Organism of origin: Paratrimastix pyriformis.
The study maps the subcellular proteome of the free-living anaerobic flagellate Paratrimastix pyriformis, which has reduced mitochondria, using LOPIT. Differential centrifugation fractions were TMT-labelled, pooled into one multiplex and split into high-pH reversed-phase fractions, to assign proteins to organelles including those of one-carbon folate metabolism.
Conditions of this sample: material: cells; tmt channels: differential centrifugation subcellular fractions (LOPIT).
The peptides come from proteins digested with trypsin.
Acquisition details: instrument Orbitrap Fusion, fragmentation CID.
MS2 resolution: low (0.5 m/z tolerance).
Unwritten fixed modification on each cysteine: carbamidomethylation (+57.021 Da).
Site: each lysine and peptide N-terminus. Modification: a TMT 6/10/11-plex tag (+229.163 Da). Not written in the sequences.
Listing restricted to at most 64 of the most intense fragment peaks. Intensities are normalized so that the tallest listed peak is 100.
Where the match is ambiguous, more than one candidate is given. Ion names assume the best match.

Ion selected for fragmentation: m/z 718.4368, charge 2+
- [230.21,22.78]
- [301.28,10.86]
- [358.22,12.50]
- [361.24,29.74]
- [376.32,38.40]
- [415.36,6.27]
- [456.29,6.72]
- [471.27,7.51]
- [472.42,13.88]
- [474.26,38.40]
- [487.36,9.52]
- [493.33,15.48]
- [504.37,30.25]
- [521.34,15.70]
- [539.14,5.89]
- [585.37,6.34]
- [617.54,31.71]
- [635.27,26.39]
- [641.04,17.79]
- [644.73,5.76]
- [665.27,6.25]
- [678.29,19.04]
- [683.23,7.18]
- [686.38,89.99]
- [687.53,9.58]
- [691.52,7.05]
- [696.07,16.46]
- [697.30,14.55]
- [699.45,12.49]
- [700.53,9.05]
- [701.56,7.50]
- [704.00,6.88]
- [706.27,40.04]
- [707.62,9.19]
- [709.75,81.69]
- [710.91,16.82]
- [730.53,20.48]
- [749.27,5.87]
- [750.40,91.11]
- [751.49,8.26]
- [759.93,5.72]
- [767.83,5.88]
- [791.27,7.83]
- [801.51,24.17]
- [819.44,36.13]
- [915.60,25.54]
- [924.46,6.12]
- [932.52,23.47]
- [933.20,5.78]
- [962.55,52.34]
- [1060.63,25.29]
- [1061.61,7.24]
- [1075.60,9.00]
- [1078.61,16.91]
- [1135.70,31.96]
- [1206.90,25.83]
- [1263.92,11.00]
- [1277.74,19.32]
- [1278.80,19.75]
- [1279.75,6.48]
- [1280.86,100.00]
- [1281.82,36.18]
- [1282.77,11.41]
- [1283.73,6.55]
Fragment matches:
y1 +K	376.32
y2 +Q	504.37
y3 +L	617.54
y4 +L	730.53
y6 +NA	915.60
y7 +Y	1078.61
y8 +G	1135.70
b1 +A	301.28
b2 +G	358.22
b3 +Y	521.34
b4 +N	635.27
b5 +A	706.27
b6 +L	819.44
b7 +L	932.52
b8 +Q	1060.63
y2-17	487.36
a3	493.33
y5 or b6-18	801.51
p-18^2	709.75
Peptide matches: {"AGYNALLQK": "99%"}
Mods: only the fixed ones
Chemical formula: C60[13C]8H112N14[15N]2O17
Theoretical neutral mass: 1434.8600 Da
Precursor mass error: -0.7 ppm
Cleavages seen: 8 of 8
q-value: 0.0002
Taxon: Paratrimastix pyriformis